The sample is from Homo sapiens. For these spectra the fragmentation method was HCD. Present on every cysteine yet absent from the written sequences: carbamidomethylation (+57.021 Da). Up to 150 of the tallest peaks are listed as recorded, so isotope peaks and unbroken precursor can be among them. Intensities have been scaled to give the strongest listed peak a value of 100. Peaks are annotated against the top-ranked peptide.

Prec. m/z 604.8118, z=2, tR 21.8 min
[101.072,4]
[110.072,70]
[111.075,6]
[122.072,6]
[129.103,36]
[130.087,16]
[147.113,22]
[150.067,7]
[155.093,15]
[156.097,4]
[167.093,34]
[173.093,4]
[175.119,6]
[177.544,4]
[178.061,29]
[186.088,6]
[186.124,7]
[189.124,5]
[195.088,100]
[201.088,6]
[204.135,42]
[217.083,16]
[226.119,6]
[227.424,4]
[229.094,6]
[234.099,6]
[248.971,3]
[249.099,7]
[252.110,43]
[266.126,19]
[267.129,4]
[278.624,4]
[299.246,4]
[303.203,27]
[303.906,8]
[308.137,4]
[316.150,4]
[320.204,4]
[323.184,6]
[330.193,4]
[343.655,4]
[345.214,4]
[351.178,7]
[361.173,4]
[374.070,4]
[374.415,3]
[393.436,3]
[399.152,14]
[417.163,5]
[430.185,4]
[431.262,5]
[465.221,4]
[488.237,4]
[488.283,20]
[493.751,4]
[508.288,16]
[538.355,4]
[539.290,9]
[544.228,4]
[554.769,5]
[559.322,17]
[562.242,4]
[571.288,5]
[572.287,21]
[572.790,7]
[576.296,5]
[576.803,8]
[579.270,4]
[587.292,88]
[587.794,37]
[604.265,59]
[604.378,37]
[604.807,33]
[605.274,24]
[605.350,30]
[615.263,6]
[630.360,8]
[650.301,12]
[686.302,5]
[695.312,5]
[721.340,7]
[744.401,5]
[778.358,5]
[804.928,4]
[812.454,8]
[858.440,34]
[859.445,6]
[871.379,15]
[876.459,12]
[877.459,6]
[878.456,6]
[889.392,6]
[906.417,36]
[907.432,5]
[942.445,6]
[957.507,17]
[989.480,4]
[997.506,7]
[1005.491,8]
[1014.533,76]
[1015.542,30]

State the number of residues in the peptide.
Its length is 13 residues.

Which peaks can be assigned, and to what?
- 101.072: imm(Q)
- 110.072: imm(H)
- 111.075: imm(H) iso1
- 129.103: y1-18
- 130.087: y1-17
- 147.113: y1
- 167.093: a2
- 186.088: internal NA
- 186.124: y2-18
- 195.088: b2
- 204.135: y2
- 229.094: internal NN
- 234.099: b3-18
- 252.110: b3
- 303.203: y3
- 323.184: a4
- 351.178: b4
- 361.173: b8^2
- 431.262: y4
- 465.221: b5
- 488.283: y5
- 559.322: y6
- 562.242: b6-17
- 576.296: y12^2
- 579.270: b6
- 604.807: precursor^2
- 630.360: y7
- 650.301: b7
- 721.340: b8
- 744.401: y8
- 778.358: b9
- 858.440: y9
- 859.445: y9 iso1
- 889.392: b10-17
- 906.417: b10
- 957.507: y10
- 997.506: y11-17
- 1005.491: b11
- 1014.533: y11
- 1015.542: y11 iso1

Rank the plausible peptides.
GHGVNNAAGQVGK
Estimated confidence: 0.99

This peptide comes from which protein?
Suprabasin (SBSN, Q6UWP8), residues 116 to 128.

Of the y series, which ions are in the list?
y1, y2, y3, y4, y5, y6, y7, y8, y9, y10, y11 and y12.

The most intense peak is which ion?
m/z 195.088 = b2; the first 2 residues (GH), charge 1+.